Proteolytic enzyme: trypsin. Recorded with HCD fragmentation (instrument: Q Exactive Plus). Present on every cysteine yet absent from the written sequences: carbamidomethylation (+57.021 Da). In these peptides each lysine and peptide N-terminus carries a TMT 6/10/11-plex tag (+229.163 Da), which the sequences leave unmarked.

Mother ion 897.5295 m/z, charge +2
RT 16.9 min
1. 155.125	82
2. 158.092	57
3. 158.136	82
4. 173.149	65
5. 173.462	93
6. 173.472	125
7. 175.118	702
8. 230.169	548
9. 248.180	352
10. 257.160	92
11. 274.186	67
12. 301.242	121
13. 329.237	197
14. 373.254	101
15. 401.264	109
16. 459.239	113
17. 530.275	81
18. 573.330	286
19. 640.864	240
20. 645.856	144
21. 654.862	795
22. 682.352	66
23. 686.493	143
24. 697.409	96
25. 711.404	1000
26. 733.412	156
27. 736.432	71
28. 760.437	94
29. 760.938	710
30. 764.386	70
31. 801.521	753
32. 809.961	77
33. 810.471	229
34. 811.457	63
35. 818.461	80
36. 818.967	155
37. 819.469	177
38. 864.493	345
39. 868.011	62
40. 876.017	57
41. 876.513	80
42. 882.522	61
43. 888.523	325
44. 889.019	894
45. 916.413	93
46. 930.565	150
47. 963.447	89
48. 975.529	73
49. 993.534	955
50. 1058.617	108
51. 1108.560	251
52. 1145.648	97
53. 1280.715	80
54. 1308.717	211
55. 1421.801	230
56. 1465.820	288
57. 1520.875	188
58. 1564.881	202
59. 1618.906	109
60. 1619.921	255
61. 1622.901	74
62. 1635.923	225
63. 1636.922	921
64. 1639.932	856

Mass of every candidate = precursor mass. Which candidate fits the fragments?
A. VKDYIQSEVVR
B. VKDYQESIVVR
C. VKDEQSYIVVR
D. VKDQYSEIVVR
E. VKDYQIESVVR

The answer is VKDEQSYIVVR, option C.

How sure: 0.99
Assigned peaks:
158.092,y1-NH3
175.118,y1
230.169,cleaved tag
257.160,y2-NH3
274.186,y2
301.242,a1
329.237,b1
373.254,y3
573.330,b6²⁺
645.856,b7-H2O²⁺
654.862,b7²⁺
686.493,b2
711.404,b8²⁺
733.412,y10²⁺
736.432,y6
760.938,b9²⁺
801.521,b3
810.471,b10²⁺
864.493,y7
888.523,p-H2O²⁺
889.019,p-NH3²⁺
930.565,b4
975.529,y8-H2O
993.534,y8
1058.617,b5
1108.560,y9
1145.648,b6
1280.715,a7
1308.717,b7
1421.801,b8
1465.820,y10
1520.875,b9